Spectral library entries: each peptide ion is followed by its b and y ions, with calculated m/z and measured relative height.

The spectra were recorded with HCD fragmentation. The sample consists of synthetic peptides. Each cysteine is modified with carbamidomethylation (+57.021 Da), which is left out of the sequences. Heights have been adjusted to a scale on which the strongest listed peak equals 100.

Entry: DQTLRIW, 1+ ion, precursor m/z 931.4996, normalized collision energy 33
205.097	2	y1
244.093	23	b2
318.181	6	y2
345.140	29	b3
458.225	5	b4
474.282	6	y3
587.366	6	y4
614.326	44	b5
688.414	4	y5
727.410	12	b6
816.473	100	y6

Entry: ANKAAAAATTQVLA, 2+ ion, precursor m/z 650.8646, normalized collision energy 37
186.087	36	b2
203.139	100	y2
299.669	18	b7++
314.182	29	b3
335.188	29	b8++
385.219	33	b4
385.711	22	b9++
456.257	67	b5
527.294	74	b6
598.331	85	b7
669.368	99	b8
770.416	48	b9
871.463	33	b10
987.547	51	y11
999.522	50	b11

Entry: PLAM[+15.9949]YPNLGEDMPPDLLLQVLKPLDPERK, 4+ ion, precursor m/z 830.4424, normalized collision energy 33
147.113	5	y1
211.144	10	b2
282.181	6	b3
303.214	4	y2
427.740	10	y7++
429.217	15	b4
491.788	3	y8++
529.309	70	y4
592.280	37	b5
625.375	6	y16+++
644.336	3	y5
657.726	91	y17+++
661.893	2	y11++
689.333	3	b6
701.406	1	y18+++
718.435	3	y12++
757.420	1	y6
774.977	3	y13++
803.376	31	b7
854.473	35	y7
889.033	4	y15++
916.460	16	b8
937.559	32	y16++
973.481	5	b9
982.568	7	y8
986.086	100	y17++
1051.606	8	y18++
1095.652	7	y9
1102.524	3	b10
1109.119	6	y19++
1173.641	3	y20++
1194.720	3	y10
1202.151	4	y21++
1217.551	26	b11
1322.779	3	y11
1348.591	8	b12
1435.863	4	y12

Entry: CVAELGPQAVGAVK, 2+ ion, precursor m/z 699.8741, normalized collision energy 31
147.113	15	y1
246.181	7	y2
260.106	86	b2
317.218	3	y3
331.143	60	b3
374.240	33	y4
385.232	5	y8++
413.743	1	y9++
460.186	35	b4
470.285	4	y10++
473.308	15	y5
544.345	13	y6
573.270	5	b5
630.292	3	b6
769.457	43	y8
826.478	100	y9
926.440	2	b9
939.562	46	y10
1068.605	23	y11
1139.642	56	y12
1238.710	2	y13

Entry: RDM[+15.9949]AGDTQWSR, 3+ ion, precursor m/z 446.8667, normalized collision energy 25
175.119	8	y1
210.089	9	b3++
224.619	4	y3++
245.608	9	b4++
262.151	23	y2
272.135	4	b2
274.118	7	b5++
288.648	2	y4++
331.632	4	b6++
339.172	6	y5++
382.156	24	b7++
419.171	26	b3
446.185	1	b8++
448.230	100	y3
490.208	19	b4
539.225	1	b9++
547.229	19	b5
576.289	28	y4
662.256	38	b6
677.337	12	y5
763.304	13	b7
792.363	7	y6
849.385	3	y7
891.362	9	b8

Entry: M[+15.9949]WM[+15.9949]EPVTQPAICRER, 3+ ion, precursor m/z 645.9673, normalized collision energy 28
175.119	6	y1
334.122	17	b2
451.237	4	y7++
481.157	8	b3
515.267	3	y8++
565.790	9	y9++
610.200	5	b4
615.325	4	y10++
663.851	100	y11++
728.372	58	y12++
801.890	79	y13++
894.930	12	y14++
901.467	2	y7

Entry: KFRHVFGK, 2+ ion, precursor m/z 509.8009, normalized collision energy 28
147.113	100	y1
204.134	56	y2
351.203	48	y3
436.748	32	b7++
445.753	67	y7++
815.468	60	b6

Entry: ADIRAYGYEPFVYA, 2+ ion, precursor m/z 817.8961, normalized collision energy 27
253.118	79	y2
352.187	7	y3
455.725	2	b8++
456.257	2	b4
520.246	12	b9++
527.294	3	b5
568.772	60	b10++
596.308	22	y5
642.306	29	b11++
690.357	9	b6
691.841	18	b12++
725.350	3	y6
747.378	6	b7
773.372	2	b13++
910.442	24	b8
1039.484	100	b9
1283.605	60	b11
1382.674	66	b12

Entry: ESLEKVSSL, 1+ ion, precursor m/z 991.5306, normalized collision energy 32
217.082	11	b2
219.134	2	y2
330.166	26	b3
405.234	1	y4
459.209	42	b4
533.329	33	y5
587.304	19	b5
662.372	9	y6
686.372	100	b6
773.404	27	b7
775.456	3	y7
860.436	10	b8
862.488	2	y8

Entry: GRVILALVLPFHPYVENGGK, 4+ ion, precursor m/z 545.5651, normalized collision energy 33
147.113	7	y1
204.134	3	y2
214.130	1	b2
261.156	6	y3
270.187	2	b5++
305.705	6	b6++
313.198	1	b3
362.247	10	b7++
375.199	11	y4
383.189	9	y10+++
411.782	1	b8++
415.540	8	y11+++
426.282	15	b4
432.217	12	y8++
453.235	3	y12+++
500.746	37	y9++
504.241	9	y5
539.366	22	b5
574.280	5	y10++
603.310	9	y6
610.404	93	b6
622.807	100	y11++
679.349	47	y12++
723.488	82	b7
728.883	12	y13++
766.373	8	y7
785.425	4	y14++
822.556	42	b8
863.426	100	y8
1000.485	12	y9
1147.553	5	y10
1244.606	11	y11